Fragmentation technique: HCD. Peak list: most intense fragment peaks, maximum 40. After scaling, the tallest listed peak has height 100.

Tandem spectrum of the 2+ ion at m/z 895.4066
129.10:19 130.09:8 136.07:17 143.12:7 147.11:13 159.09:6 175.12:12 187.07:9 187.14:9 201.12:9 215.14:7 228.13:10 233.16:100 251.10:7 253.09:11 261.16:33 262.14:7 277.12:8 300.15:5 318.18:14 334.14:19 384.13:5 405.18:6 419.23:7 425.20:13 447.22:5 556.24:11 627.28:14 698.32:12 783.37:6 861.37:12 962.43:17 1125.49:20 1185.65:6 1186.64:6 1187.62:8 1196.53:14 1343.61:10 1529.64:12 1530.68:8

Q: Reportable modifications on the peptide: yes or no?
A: No, none to report.

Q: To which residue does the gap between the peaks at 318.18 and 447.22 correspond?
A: The residue mass of glutamate (E) is 129.04, which matches the gap of 129.04.

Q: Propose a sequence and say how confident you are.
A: FIGEFAYTYAAMYDK
Match confidence: 0.99
Competing matches: none

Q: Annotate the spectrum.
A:
ion	m/z
y1	147.11
y2	262.14
y3	425.20
y4	556.24
y5	627.28
y6	698.32
y7	861.37
y8	962.43
y9	1125.49
y10	1196.53
y11	1343.61
y13	1529.64
b2	261.16
b3	318.18
b4	447.22
y1-H2O	129.10
y1-NH3	130.09
a2	233.16
int(GE)	187.07
int(EF)	277.12
int(IGE)	300.15
int(GEF)	334.14
int(GEFA)	405.18
imm. Y	136.07

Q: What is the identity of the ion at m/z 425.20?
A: The ion y3 accounts for m/z 425.20: the last 3 residues (YDK), charge 1+.

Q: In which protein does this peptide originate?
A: NAD(P)H dehydrogenase [quinone] 1 (NQO1, P15559), residues 121 to 135.

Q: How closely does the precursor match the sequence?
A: The deviation from the calculated m/z of 895.4107 is -4.6 ppm.